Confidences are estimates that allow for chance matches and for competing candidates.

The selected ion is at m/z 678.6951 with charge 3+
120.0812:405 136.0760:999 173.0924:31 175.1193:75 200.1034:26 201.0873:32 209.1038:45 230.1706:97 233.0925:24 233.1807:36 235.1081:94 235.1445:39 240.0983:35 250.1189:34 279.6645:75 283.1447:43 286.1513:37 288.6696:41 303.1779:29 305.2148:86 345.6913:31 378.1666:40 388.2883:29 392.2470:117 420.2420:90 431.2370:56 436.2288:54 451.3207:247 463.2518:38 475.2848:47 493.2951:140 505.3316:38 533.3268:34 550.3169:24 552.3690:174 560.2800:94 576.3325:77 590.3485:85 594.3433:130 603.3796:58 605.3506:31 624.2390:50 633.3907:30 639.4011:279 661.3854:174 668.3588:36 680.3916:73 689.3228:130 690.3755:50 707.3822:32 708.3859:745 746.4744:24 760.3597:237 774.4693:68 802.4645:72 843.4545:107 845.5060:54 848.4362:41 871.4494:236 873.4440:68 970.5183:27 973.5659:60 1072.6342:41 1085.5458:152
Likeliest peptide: (+304.21)-STTNYVDFYSTK(+304.21), probability 99%
Calculated monoisotopic mass: 2033.0603 Da | Precursor mass error: +1.6 ppm | Explained intensity: 63% | Neutral mass: 2033.063 Da
Matched peaks:
mz,ion
136.08,imm. Y
708.39,b4
120.08,imm. F
639.40,y3
451.32,y1
871.45,b5
552.37,y2
1085.55,b7
493.30,b2
594.34,b3
392.25,b1
843.45,a5
305.21,cleaved tag
576.33,b3-H2O
680.39,a4
802.46,y4
690.38,b4-H2O
475.28,b2-H2O
378.17,int. YVD
970.52,b6

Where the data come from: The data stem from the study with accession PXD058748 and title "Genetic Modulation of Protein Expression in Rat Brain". The sample material stems from Rattus norvegicus. The sample: material: whole brain. Digested with trypsin. Fragmentation: HCD; instrument: Orbitrap Fusion.